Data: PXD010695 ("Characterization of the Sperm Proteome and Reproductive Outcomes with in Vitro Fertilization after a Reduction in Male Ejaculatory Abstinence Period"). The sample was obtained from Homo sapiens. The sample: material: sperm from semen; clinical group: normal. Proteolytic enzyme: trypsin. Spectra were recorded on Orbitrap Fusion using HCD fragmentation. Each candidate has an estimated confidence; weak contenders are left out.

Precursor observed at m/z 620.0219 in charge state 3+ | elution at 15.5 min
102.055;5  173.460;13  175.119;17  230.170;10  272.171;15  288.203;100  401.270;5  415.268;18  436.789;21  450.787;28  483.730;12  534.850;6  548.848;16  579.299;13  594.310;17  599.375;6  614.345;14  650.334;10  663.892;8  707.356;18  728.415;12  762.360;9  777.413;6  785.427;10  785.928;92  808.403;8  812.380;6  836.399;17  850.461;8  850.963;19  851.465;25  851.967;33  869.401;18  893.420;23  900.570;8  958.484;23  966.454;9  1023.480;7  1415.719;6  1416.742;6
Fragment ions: 175.119 (y1), 288.203 (y2), 762.360 (y6), 958.484 (y8), 415.268 (b3^2), 900.570 (b4), 450.787 (b4^2), 548.848 (b6^2), 599.375 (b7^2), 663.892 (b8^2), 728.415 (b9^2), 785.928 (b10^2), 777.413 (b10-NH3^2), 614.345 (p-NH3^3), 102.055 (imm E), 230.170 (cleaved tag)
Match: [TMT6plex]-K[TMT6plex]QNAPVTEEDLR
Probability: 99%
Molecular formula: C74[13C]8H138N20[15N]2O26
Error: +4.1 ppm
Matched intensity: 54%
Cleavages seen: 8 of 11
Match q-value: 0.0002
Source protein: Dynein axonemal heavy chain 12 (DNAH12, Q6ZR08)
Location: 2169-2180
Precursor neutral mass: 1857.044 Da
Stretches of unproven order: K1-N3, P5-V6